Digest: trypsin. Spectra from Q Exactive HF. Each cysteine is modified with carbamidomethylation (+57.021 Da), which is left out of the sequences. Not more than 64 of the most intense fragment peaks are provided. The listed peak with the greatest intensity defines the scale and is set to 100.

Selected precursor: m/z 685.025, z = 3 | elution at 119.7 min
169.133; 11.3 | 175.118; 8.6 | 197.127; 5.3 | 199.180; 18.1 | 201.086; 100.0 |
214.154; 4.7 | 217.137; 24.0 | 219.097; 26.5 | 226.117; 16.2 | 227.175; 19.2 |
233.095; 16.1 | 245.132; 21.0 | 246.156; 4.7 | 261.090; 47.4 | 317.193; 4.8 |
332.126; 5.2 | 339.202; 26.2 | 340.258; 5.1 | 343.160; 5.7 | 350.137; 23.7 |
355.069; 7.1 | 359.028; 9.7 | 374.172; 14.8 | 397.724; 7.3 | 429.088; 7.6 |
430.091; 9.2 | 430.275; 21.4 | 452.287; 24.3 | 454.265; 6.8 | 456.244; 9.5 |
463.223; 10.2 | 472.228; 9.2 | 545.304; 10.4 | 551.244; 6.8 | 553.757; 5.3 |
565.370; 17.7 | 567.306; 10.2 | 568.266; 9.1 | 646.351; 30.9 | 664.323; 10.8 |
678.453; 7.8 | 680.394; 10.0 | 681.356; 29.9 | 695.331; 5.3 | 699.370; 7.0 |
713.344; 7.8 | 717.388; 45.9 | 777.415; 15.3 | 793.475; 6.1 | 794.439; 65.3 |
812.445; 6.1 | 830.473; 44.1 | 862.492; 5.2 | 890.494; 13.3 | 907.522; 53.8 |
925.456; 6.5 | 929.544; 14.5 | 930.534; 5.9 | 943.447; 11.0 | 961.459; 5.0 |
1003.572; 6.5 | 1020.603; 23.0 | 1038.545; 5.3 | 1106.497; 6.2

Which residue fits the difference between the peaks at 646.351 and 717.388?
Difference 71.037, in line with alanine (A) (residue mass 71.037).

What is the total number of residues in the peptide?
18 residues.

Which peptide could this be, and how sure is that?
QINDLEFTYVIATDLAAR
Reliability: 99%

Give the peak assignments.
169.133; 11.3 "unknown" | 175.118; 8.6 "y1" | 197.127; 5.3 "unknown" | 199.180; 18.1 "unknown" | 201.086; 100.0 "unknown" |
214.154; 4.7 "a2" | 217.137; 24.0 "unknown" | 219.097; 26.5 "unknown" | 226.117; 16.2 "unknown" | 227.175; 19.2 "unknown" |
233.095; 16.1 "unknown" | 245.132; 21.0 "unknown" | 246.156; 4.7 "y2" | 261.090; 47.4 "unknown" | 317.193; 4.8 "y3" |
332.126; 5.2 "unknown" | 339.202; 26.2 "unknown" | 340.258; 5.1 "unknown" | 343.160; 5.7 "IND internal" | 350.137; 23.7 "unknown" |
355.069; 7.1 "unknown" | 359.028; 9.7 "unknown" | 374.172; 14.8 "unknown" | 397.724; 7.3 "unknown" | 429.088; 7.6 "unknown" |
430.091; 9.2 "unknown" | 430.275; 21.4 "y4" | 452.287; 24.3 "unknown" | 454.265; 6.8 "unknown" | 456.244; 9.5 "unknown" |
463.223; 10.2 "unknown" | 472.228; 9.2 "unknown" | 545.304; 10.4 "y5" | 551.244; 6.8 "unknown" | 553.757; 5.3 "unknown" |
565.370; 17.7 "unknown" | 567.306; 10.2 "unknown" | 568.266; 9.1 "unknown" | 646.351; 30.9 "y6" | 664.323; 10.8 "unknown" |
678.453; 7.8 "unknown" | 680.394; 10.0 "unknown" | 681.356; 29.9 "unknown" | 695.331; 5.3 "b6-H2O" | 699.370; 7.0 "unknown" |
713.344; 7.8 "b6" | 717.388; 45.9 "y7" | 777.415; 15.3 "unknown" | 793.475; 6.1 "unknown" | 794.439; 65.3 "unknown" |
812.445; 6.1 "unknown" | 830.473; 44.1 "y8" | 862.492; 5.2 "unknown" | 890.494; 13.3 "unknown" | 907.522; 53.8 "unknown" |
925.456; 6.5 "unknown" | 929.544; 14.5 "y9" | 930.534; 5.9 "unknown" | 943.447; 11.0 "b8-H2O" | 961.459; 5.0 "b8" |
1003.572; 6.5 "unknown" | 1020.603; 23.0 "unknown" | 1038.545; 5.3 "unknown" | 1106.497; 6.2 "unknown"
Probable second peptide in the scan: LLNDPQLILMEA [z=2] - 219.097 y2 | 227.175 b2 | 350.137 y3 | 456.244 b4 | 463.223 y4 | 681.356 b6 | 794.439 b7 | 907.522 b8 | 1020.603 b9